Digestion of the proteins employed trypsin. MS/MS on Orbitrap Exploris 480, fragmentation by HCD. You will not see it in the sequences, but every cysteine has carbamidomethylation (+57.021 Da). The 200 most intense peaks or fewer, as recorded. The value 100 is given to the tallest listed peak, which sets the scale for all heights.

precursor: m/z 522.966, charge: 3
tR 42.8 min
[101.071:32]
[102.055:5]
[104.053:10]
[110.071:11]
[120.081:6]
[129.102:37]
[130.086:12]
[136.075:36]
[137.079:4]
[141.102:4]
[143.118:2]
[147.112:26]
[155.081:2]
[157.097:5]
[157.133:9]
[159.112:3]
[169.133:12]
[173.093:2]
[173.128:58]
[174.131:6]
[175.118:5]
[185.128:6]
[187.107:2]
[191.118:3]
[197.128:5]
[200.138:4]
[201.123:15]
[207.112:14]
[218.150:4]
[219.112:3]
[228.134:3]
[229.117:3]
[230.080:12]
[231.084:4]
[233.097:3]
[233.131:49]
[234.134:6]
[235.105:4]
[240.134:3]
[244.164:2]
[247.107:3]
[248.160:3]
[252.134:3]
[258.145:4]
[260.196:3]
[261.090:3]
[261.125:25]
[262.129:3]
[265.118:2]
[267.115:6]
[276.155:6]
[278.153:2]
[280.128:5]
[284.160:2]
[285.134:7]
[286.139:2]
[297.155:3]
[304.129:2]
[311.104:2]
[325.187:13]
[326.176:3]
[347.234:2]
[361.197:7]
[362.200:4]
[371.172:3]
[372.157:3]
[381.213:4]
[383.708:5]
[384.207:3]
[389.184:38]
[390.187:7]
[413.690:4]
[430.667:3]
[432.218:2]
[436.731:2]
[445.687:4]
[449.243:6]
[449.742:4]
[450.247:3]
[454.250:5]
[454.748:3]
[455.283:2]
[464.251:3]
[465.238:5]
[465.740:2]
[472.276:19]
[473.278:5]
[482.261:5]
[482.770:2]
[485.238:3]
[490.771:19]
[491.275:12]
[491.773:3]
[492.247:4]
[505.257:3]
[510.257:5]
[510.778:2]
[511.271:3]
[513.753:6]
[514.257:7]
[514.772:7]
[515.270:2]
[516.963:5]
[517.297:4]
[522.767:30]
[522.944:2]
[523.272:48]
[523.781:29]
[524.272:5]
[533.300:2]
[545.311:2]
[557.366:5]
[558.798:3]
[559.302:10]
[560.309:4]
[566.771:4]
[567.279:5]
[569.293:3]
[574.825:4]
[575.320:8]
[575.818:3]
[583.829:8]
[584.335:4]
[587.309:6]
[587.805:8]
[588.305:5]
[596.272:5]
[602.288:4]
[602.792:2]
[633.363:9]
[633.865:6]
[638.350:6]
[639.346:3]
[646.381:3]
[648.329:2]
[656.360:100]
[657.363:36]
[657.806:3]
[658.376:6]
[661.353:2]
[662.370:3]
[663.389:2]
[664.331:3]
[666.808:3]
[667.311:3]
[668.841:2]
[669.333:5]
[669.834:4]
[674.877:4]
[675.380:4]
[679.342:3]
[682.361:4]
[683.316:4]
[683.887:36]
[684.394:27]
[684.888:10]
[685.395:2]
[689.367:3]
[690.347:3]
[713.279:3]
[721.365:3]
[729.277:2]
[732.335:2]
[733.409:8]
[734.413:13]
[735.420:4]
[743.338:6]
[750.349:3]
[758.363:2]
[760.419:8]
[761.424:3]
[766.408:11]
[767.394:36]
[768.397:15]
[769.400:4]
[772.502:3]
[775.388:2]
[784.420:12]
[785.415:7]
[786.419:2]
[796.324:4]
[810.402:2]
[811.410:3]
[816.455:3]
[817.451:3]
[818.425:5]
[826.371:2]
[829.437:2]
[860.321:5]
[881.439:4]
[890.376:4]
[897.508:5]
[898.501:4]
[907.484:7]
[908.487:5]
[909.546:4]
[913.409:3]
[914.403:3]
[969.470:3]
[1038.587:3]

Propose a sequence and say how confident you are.
SLTVQEHSKPISIK (99%)

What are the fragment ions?
147.112 = y1 | 260.196 = y2 | 557.366 = y5 | 909.546 = y8 | 455.283 = y8++ | 1038.587 = y9 | 583.829 = y10++ | 633.363 = y11++ | 683.887 = y12++ | 201.123 = b2 | 129.102 = y1-H2O | 130.086 = y1-NH3 | 574.825 = y10-H2O++ | 575.320 = y10-NH3++ | 674.877 = y12-H2O++ | 284.160 = b3-H2O | 173.128 = a2 | 516.963 = precursor-H2O+++ | 450.247 = int HSKP | 101.071 = Q immonium | 102.055 = E immonium | 110.071 = H immonium | 174.131 = a2 isotope | 517.297 = precursor-H2O+++ isotope | 575.818 = y10-NH3++ isotope | 584.335 = y10++ isotope | 633.865 = y11++ isotope | 675.380 = y12-H2O++ isotope | 684.394 = y12++ isotope
Probable co-eluting peptide: M[Oxidation]LQPSPVEK (2+, m/z 522.77): 261.125 = b2 | 276.155 = y2 | 389.184 = b3 | 472.276 = y4 | 656.360 = y6 | 784.420 = y7 | 897.508 = y8